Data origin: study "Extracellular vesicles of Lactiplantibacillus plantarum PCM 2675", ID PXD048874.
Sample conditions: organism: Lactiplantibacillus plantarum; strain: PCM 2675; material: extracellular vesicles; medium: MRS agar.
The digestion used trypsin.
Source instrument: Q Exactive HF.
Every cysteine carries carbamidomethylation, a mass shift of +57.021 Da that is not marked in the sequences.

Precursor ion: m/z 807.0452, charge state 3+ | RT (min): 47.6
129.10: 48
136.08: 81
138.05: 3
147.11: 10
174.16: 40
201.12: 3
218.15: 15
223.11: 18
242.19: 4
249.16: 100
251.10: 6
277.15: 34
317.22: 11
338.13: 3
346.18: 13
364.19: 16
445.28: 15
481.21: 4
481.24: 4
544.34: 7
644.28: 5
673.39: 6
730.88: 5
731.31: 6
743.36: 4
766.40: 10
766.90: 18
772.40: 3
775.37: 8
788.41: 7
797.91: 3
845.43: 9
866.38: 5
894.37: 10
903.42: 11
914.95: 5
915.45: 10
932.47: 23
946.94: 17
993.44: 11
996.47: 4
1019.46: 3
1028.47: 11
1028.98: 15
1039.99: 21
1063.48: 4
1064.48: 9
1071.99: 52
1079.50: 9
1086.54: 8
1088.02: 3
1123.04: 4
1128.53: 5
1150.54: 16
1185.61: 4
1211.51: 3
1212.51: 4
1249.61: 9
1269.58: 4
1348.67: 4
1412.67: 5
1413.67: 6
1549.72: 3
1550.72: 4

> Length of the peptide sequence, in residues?
Its length is 23 residues.

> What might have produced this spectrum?
YLSYSGAQHYVAM[Oxidation]SGDEVGAVAK (prob. 0.99)

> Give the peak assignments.
147.11 = y1 | 218.15 = y2 | 317.22 = y3 | 445.28 = y5 | 544.34 = y6 | 673.39 = y7 | 788.41 = y8 | 845.43 = y9 | 932.47 = y10 | 1079.50 = y11 | 1150.54 = y12 | 1249.61 = y13 | 1412.67 = y14 | 1549.72 = y15 | 775.37 = y15(2+) | 903.42 = y18(2+) | 946.94 = y19(2+) | 1028.47 = y20(2+) | 1071.99 = y21(2+) | 1128.53 = y22(2+) | 277.15 = b2 | 364.19 = b3 | 1269.58 = b11 | 129.10 = y1-18 | 201.12 = y2-17 | 915.45 = y10-17 | 1086.54 = y12-64 | 1185.61 = y13-64 | 1348.67 = y14-64 | 914.95 = y19-64(2+) | 996.47 = y20-64(2+) | 1019.46 = y20-18(2+) | 1039.99 = y21-64(2+) | 1063.48 = y21-17(2+) | 346.18 = b3-18 | 249.16 = a2 | 223.11 = internal SY-28 | 251.10 = internal SY | 338.13 = internal SYS | 481.21 = internal YVAM[Oxidation] | 136.08 = imm Y | 1028.98 = y20(2+) M+1 | 1413.67 = y14 M+1 | 1550.72 = y15 M+1

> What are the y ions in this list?
y1, y2, y3, y5, y6, y7, y8, y9, y10, y11, y12, y13, y14, y15, y18, y19, y20, y21 and y22.

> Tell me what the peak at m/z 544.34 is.
The peak at m/z 544.34 belongs to y6, i.e. the last 6 residues (VGAVAK), charge 1+.